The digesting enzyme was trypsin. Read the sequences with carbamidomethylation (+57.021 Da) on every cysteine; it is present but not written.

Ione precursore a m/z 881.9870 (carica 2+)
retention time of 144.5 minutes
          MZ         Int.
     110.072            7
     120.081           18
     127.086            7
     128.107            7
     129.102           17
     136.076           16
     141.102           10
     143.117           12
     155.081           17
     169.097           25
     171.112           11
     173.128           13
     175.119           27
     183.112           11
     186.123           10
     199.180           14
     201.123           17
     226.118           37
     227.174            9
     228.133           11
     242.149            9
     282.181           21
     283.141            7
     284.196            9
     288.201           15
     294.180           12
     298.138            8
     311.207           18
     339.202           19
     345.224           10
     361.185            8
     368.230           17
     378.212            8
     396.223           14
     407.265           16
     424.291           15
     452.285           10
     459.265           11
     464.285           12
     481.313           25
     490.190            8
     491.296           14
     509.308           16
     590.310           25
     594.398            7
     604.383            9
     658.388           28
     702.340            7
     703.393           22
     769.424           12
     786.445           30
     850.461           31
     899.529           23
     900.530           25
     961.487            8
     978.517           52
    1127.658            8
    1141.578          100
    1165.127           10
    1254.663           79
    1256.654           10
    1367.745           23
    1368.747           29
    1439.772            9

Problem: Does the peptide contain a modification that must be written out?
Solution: No.

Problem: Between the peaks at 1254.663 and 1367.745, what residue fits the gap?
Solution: The two peaks differ by 113.082; this matches leucine or isoleucine (L/I), residue mass 113.084.

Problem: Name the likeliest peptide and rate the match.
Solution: GLGPALLYQFLMNGIR, probability 0.99

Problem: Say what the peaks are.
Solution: F immonium 120.081; internal GP-28 127.086; Y immonium 136.076; internal PA-28 141.102; a2 143.117; internal GP 155.081; internal PA 169.097; b2 171.112; y1 175.119; internal LL-28 199.180; internal GPA 226.118; internal LL 227.174; b3 228.133; internal PAL 282.181; y2 288.201; internal LGPA 339.202; y3 345.224; a5 368.230; b5-18 378.212; b5 396.223; y4 459.265; a6 481.313; b6-18 491.296; b6 509.308; y5 590.310; b7-18 604.383; y6 703.393; y7 850.461; y8-17 961.487; y8 978.517; y9 1141.578; y10 1254.663; y11 1367.745; y11 iso1 1368.747

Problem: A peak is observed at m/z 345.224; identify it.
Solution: The peak at m/z 345.224 comes from y3, that is, the last 3 residues (GIR), charge 1+.